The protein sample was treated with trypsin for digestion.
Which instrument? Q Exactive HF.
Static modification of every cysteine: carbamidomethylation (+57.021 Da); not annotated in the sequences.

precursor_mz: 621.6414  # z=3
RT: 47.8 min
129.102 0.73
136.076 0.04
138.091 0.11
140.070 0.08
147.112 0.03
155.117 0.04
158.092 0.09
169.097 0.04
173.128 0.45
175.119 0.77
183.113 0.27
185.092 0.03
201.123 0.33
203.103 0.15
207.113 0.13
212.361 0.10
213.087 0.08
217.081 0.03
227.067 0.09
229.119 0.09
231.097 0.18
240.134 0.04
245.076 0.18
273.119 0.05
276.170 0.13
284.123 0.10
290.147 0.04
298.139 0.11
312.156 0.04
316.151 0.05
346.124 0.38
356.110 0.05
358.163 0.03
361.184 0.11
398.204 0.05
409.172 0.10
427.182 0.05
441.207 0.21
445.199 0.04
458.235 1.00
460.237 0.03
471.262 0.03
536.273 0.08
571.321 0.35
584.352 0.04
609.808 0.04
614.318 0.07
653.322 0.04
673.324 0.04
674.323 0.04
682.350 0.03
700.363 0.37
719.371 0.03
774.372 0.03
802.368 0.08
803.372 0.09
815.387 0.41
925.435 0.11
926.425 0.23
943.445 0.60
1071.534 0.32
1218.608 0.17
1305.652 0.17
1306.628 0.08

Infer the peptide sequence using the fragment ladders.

The 3+ precursor at m/z 621.6414 corresponds to a neutral mass of 1861.902 Da.

Starting from water plus a proton (19.018), the y series reads from the C-terminus:
y1 175.119: +156.101 = R
y2 290.147: +115.028 = D
y3 361.184: +71.037 = A
y4 458.235: +97.051 = P
y5 571.321: +113.086 = L/I
y6 700.363: +129.042 = E
y7 815.387: +115.024 = D
y8 943.445: +128.058 = Q
y9 1071.534: +128.089 = K
y10 1218.608: +147.074 = F
y11 1305.652: +87.044 = S
The gap from the last y ion to the whole peptide (MH+) is 557.26, which corresponds to a stretch of undetermined residues

b-ion ladder, read starting at the N-terminus, from a single proton (1.007):
b2 201.123: +200.116 = a gap that fits L/I + S, or T + V (order open)
b4 445.199: +244.076 = a gap that fits D + E, or M(+15.99) + P (order open)

Given the precursor mass, the b ion at 445.199 and the y ion at 1305.652 break bonds that are 113.07 apart: L/I

Partial sequence: [gap 200.116][gap 244.076]LSFKQDELPADR. Any L could be I.

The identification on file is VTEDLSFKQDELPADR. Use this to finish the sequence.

The gap of 200.116 is VT, calculated 200.116.
The gap of 244.076 is ED, calculated 244.070.
Calculated mass 1861.906 Da; observed 1861.902 Da.

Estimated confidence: 99%
Assignments: y1-NH3 = 158.092; internal PA = 169.097; a2 = 173.128; y1 = 175.119; b2-H2O = 183.113; b2 = 201.123; internal TE-CO = 203.103; internal TE-H2O = 213.087; internal ED-CO = 217.081; internal ED-H2O = 227.067; internal DL = 229.119; internal TE = 231.097; internal ED = 245.076; y2-NH3 = 273.119; internal FK = 276.170; internal PAD = 284.123; y2 = 290.147; internal DLS-H2O = 298.139; b3-H2O = 312.156; internal DLS = 316.151; internal TED = 346.124; internal EDL = 358.163; y3 = 361.184; b4-H2O = 427.182; y4-NH3 = 441.207; b4 = 445.199; y4 = 458.235; y9²⁺ = 536.273; y5 = 571.321; y10²⁺ = 609.808; y11²⁺ = 653.322; y6-H2O = 682.350; y6 = 700.363; b7-H2O = 774.372; y7 = 815.387; y8-H2O = 925.435; y8-NH3 = 926.425; y8 = 943.445; y9 = 1071.534; y10 = 1218.608; y11 = 1305.652